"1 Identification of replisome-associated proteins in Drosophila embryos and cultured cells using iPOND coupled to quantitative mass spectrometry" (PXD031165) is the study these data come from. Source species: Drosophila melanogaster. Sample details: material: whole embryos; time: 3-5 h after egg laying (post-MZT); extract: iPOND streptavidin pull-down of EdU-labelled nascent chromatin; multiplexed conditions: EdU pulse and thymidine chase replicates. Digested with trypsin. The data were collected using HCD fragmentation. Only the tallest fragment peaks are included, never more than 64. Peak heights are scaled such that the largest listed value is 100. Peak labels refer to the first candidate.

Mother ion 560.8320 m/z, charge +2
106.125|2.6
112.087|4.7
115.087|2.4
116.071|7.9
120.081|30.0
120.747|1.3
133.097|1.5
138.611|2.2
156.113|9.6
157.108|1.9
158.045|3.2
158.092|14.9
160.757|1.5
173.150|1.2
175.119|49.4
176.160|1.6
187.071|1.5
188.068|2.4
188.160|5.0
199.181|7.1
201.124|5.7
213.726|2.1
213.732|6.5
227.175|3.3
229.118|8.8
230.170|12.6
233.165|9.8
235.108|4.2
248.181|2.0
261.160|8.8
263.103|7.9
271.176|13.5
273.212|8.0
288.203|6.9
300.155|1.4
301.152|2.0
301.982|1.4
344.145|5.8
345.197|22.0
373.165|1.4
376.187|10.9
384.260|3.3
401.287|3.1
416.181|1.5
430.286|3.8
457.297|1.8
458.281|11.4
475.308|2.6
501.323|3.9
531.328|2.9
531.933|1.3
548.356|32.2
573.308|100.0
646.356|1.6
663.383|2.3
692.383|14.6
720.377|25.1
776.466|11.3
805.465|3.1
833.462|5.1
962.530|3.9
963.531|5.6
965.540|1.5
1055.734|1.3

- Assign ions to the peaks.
  175.119  y(1) +R
288.203  y(2) +I
401.287  y(3) +L
548.356  y(4) +F
663.383  y(5) +D
776.466  y(6) +I
345.197  b(1) +(tmt)-D
458.281  b(2) +I
573.308  b(3) +D
720.377  b(4) +F
833.462  b(5) +L
157.108  y(1)-H2O
158.092  y(1)-NH3
271.176  y(2)-NH3
384.260  y(3)-NH3
531.328  y(4)-NH3
646.356  y(5)-NH3
430.286  a(2)
692.383  a(4)
805.465  a(5)
199.181  int LI-CO
201.124  int ID-CO
227.175  int LI
229.118  int ID
233.165  int FL-CO
235.108  int DF-CO
261.160  int FL
263.103  int DF
376.187  int IDF
112.087  Imm-R-NH3
120.081  Imm-F
230.170  cleaved tag

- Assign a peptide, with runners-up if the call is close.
    (tmt)-DIDFLIR: 0.99

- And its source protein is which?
  LD32453p (Q4QQB8), residues 237 to 243; it is shared, with other genes numbering 1.

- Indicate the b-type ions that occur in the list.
  b1, b2, b3, b4 and b5.

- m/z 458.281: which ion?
  m/z 458.281 is b(2): the first 2 residues (DI), charge 1+.

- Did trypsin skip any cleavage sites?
  No site was missed.